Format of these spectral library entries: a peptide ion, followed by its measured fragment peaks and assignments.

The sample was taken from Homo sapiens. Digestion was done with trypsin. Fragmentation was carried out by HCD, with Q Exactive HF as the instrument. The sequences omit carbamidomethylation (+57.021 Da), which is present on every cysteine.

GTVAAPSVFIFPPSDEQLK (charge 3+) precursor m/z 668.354
913.461;100% "y8"
120.081;75% "imm(F)"
816.408;42% "y7"
457.234;34% "y8^2"
173.128;24% "TV-CO internal"
240.134;24% "b3-H2O"
266.150;18% "PSV-H2O internal"
1060.530;18% "y9"
431.227;17% "PSVF internal"
284.161;16% "PSV internal"
664.365;16%
258.143;13% "b3"
147.113;11% "y1"
382.209;10% "b5-H2O"
593.332;10%
185.092;10% "PS internal"
812.433;9% "b9-H2O"
167.081;9% "PS-H2O internal"
201.123;9% "TV internal"
397.172;9% "PPSD internal"
403.233;8%
517.301;8% "y4"
767.350;8%
719.358;8% "y6"
408.709;8% "y7^2"
544.314;8% "PSVFI internal"
159.092;7%
136.075;7%
329.181;7% "b4"
129.102;7% "y1-H2O"
654.275;7% "PPSDEQ internal"
1042.495;7%
714.365;7%
283.140;7%
400.218;7% "b5"
739.361;7%
1041.489;6%
375.223;6%
522.292;6%
331.197;6%
895.447;6% "y8-H2O"
233.165;6% "FI-CO internal"
261.159;6% "FI internal"
130.086;5% "y1-NH3"
276.155;5%
408.224;5% "FIF internal"
526.217;5% "PPSDE internal"
159.076;5% "b2"
413.218;5%
247.143;5% "VF internal"
171.113;5% "VA internal"
1173.598;5%
926.461;5%
573.299;5%
811.430;5%
557.221;5% "PSDEQ internal"
157.097;5% "PS-CO internal"
217.133;5%
355.198;5% "APSV internal"
785.371;5%
359.028;5%
564.316;5%
1008.530;4%
141.066;4% "b2-H2O"
Assignment confidence: near certain